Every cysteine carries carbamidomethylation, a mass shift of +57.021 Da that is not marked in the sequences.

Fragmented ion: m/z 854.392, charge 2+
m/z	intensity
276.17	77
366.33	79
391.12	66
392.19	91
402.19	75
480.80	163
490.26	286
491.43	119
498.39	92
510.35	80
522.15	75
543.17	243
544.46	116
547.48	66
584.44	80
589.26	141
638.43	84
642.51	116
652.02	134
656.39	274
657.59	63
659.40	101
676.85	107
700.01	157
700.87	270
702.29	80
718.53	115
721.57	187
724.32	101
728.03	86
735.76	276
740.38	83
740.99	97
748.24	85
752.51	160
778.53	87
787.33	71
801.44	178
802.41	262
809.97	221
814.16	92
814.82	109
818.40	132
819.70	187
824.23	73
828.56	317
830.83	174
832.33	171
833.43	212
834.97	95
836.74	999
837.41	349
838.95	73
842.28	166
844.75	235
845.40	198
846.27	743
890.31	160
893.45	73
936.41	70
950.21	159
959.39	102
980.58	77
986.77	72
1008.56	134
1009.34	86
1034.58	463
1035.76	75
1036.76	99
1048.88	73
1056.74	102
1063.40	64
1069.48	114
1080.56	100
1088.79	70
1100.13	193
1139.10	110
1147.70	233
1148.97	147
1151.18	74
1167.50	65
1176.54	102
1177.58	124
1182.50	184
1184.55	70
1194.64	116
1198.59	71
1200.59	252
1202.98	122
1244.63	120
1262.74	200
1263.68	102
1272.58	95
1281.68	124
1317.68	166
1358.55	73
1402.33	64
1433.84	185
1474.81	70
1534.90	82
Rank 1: EVGCDLSENTIVDEK
Conf.: 99%
Mods: only the fixed ones
Calculated mass: 1706.7669 Da
Explained intensity: 27%
Backbone bonds with an ion: 8 of 14
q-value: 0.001
Neutral mass: 1706.769 Da
Ions assigned:
m/z 276.17: y2
m/z 391.12: y3
m/z 490.26: y4
m/z 491.43: y4 13C
m/z 543.17: b5-H2O
m/z 656.39: b6-H2O
m/z 740.38: y13++
m/z 801.44: y7-NH3
m/z 818.40: y7
m/z 845.40: precursor-H2O++
m/z 846.27: precursor-NH3++
m/z 890.31: b8
m/z 1034.58: y9
m/z 1035.76: y9 13C
m/z 1147.70: y10
m/z 1200.59: b11-H2O
m/z 1262.74: y11
m/z 1263.68: y11 13C
m/z 1317.68: b12

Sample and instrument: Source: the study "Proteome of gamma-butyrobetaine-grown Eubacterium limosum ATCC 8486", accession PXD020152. Sample origin: Eubacterium limosum. Digested with trypsin. The instrument used was Orbitrap Fusion. Fragments were measured at unit resolution, so match them within 0.5 m/z.